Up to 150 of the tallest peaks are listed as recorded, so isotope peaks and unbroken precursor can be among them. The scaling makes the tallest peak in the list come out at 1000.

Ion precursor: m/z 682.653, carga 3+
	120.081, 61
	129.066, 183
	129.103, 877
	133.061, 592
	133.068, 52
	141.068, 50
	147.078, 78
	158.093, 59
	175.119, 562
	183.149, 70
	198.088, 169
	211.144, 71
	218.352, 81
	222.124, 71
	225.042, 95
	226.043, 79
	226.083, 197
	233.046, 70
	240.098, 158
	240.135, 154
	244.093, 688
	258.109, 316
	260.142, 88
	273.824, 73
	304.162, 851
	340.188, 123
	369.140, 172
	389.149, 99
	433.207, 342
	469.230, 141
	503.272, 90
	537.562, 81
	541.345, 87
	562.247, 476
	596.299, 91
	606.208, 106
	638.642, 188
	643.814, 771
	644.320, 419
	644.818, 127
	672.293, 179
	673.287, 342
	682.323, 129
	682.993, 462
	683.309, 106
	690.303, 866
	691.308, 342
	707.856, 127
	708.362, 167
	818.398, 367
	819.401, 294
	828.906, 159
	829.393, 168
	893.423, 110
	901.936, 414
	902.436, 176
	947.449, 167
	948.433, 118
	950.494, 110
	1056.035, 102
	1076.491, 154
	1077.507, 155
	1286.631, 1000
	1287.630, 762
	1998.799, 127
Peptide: N(deam)QEQMKPLEEKQEEER
Confidence in the match: 0.60
Other contenders: NQ(deam)EQMKPLEEKQEEER, 0.40
Species: Homo sapiens; Neutral mass: 2044.937 Da
Peak labels (best match):
1286.631	y10
690.303	y5
304.162	y2
643.814	y10^2+
1287.630	y10 iso1
244.093	b2
175.119	y1
562.247	y4
644.320	y10^2+ iso1
901.936	y14^2+
818.398	y6
673.287	y5-17
691.308	y5 iso1
433.207	y3
258.109	internal QE
819.401	y6 iso1
226.083	b2-18
672.293	y5-18
902.436	y14^2+ iso1
947.449	y7
708.362	y11^2+ iso1
828.906	y13-17^2+
240.098	internal QE-18
1076.491	y8
469.230	internal PLEE
707.856	y11^2+
644.818	y10^2+ iso2
340.188	internal PLE
893.423	y14-17^2+
389.149	internal EQM
260.142	internal MK
211.144	internal PL
183.149	internal PL-28
158.093	y1-17

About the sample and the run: Material from Homo sapiens was analysed. Proteins were cut into peptides with trypsin. Fragmentation = HCD.